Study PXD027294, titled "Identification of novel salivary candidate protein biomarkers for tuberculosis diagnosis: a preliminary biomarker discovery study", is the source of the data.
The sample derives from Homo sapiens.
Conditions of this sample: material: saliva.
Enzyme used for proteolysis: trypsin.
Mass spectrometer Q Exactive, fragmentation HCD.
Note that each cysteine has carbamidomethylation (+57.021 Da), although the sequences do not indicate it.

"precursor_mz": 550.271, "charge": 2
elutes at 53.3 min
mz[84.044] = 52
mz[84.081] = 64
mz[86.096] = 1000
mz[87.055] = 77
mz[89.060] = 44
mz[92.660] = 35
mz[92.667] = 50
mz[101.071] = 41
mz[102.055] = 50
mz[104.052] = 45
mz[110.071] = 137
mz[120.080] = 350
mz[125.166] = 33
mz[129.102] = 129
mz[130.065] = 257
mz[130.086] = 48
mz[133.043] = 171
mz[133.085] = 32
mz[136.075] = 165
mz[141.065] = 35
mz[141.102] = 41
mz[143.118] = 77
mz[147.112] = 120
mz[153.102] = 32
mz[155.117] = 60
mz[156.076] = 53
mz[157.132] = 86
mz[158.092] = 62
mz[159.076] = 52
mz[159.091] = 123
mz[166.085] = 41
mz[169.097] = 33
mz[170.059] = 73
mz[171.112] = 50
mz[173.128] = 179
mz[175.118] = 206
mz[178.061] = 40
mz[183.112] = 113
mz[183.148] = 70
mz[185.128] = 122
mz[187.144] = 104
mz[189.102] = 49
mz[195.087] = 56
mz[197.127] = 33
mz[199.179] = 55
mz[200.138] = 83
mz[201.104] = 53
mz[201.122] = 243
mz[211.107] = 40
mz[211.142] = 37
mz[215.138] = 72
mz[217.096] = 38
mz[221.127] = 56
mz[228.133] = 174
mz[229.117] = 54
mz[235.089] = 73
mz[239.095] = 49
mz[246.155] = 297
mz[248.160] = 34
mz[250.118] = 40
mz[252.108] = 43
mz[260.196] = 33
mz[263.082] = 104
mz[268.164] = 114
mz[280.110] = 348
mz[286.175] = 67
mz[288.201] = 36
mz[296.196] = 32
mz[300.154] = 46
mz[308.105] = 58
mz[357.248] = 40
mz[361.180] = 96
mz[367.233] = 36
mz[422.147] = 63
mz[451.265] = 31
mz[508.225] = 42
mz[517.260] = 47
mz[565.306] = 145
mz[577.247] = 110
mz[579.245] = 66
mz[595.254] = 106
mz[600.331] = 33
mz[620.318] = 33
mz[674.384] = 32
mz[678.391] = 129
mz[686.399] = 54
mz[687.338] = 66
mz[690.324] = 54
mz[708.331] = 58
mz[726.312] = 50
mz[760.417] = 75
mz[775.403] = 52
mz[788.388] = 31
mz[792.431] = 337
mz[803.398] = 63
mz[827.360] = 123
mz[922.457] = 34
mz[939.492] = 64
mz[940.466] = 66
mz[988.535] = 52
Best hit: CFNINYLR
P(correct): 99%
Chemical formula: C49H74N14O13S
Monoisotopic mass: 1098.5280 Da
Bond coverage: 7 of 7
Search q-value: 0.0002
Species: Homo sapiens
Explained peaks:
86.096,L/I immonium
120.080,F immonium
280.110,a2
792.431,y6
175.118,y1
133.043,a1
136.075,Y immonium
565.306,y4
678.391,y5
87.055,N immonium
939.492,y7
422.147,b3
158.092,y1-17
308.105,b2
775.403,y6-17
288.201,y2
451.265,y3